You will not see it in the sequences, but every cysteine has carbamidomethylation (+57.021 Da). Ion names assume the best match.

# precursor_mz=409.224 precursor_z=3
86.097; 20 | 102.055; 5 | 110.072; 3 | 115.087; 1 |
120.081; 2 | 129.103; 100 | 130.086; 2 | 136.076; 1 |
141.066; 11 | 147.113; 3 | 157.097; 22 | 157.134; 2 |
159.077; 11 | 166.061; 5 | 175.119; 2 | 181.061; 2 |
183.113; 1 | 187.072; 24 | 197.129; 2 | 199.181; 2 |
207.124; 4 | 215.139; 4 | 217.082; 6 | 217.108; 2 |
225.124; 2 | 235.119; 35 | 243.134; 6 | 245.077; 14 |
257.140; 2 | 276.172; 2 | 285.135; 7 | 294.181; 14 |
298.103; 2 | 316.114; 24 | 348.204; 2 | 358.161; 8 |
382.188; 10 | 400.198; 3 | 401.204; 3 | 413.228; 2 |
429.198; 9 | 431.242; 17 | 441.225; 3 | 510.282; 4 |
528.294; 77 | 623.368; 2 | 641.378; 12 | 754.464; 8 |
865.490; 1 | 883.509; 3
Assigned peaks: a2 = 129.103 | y4 = 528.294 | internal PH = 235.119 | internal ADE = 316.114 | internal AD = 187.072 | b2 = 157.097 | imm L/I = 86.097 | y3 = 431.242 | y2 = 294.181 | internal DE = 245.077 | y5 = 641.378 | internal AD-CO = 159.077 | internal PHF = 382.188 | internal ADEL = 429.198 | internal DEL = 358.161 | y6 = 754.464 | internal HF = 285.135 | internal DE-CO = 217.082 | internal EL = 243.134 | imm E = 102.055 | y4-H2O = 510.282 | internal EL-CO = 215.139 | internal PH-CO = 207.124 | y1 = 147.113 | y7 = 883.509 | imm H = 110.072 | imm F = 120.081 | internal HF-CO = 257.140 | internal ADE-H2O = 298.103 | internal IPH = 348.204 | y1-NH3 = 130.086 | y3-H2O = 413.228 | internal EL-H2O = 225.124 | y2-H2O = 276.172 | y7-H2O = 865.490
First choice: GVADELIPHFK 99%
Formula: C57H88N14O16 | Bond coverage: 8 of 10 | Observed mass: 1224.650 Da | Residues whose order the peaks leave open: G1-V2, A3-D4

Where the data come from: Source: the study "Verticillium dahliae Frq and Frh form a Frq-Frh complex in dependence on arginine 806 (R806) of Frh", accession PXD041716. In terms of species, the sample is from Verticillium dahliae JR2. The proteins had been digested by trypsin. The measurements were made on Q Exactive HF. The peak lists were processed by MaxQuant, which moves fragments of known charge to their 1+ m/z.